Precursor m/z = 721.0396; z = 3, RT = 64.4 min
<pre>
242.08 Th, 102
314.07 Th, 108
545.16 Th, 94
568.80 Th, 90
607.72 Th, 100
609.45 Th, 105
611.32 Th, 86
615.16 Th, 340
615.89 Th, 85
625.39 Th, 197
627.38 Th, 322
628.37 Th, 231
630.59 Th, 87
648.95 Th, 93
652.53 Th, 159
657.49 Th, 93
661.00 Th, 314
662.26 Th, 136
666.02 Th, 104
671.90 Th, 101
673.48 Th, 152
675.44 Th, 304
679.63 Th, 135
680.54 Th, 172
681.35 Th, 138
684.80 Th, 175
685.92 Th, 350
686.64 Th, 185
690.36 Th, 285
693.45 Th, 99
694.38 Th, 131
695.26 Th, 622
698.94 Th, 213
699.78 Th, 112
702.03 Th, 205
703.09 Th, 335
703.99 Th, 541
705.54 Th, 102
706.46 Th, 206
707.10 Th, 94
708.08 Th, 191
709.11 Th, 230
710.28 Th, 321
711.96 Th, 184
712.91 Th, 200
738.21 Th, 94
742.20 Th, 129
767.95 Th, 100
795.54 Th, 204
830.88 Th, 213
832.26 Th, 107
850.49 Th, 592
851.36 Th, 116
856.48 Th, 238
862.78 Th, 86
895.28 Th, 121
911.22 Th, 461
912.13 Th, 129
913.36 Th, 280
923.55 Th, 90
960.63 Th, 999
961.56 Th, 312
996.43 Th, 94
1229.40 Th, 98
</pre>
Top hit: [Carbamidomethyl]-LAVC[Carbamidomethyl]ANPSHLEAVDPVVQGK
Chance of being right: 75%
Neutral mass: 2160.097 Da
Fragment assignments: 627.38 y6+ | 690.36 y13++ | 795.54 y15++ | 830.88 y16++ | 911.22 y17++ | 960.63 y18++ | 996.43 y19++ | 242.08 b2+ | 625.39 b11++ | 661.00 b12++ | 710.28 b13++ | 767.95 b14++ | 609.45 y6-H2O+

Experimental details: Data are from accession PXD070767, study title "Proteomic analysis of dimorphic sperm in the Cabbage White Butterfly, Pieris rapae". In terms of species, the sample is from Pieris rapae rapae. The sample: health: wild-caught adult male. Protein cleavage by trypsin. Spectra from Orbitrap Fusion Lumos, fragmentation method CID. The fragment scans are low resolution (about ±0.5 m/z).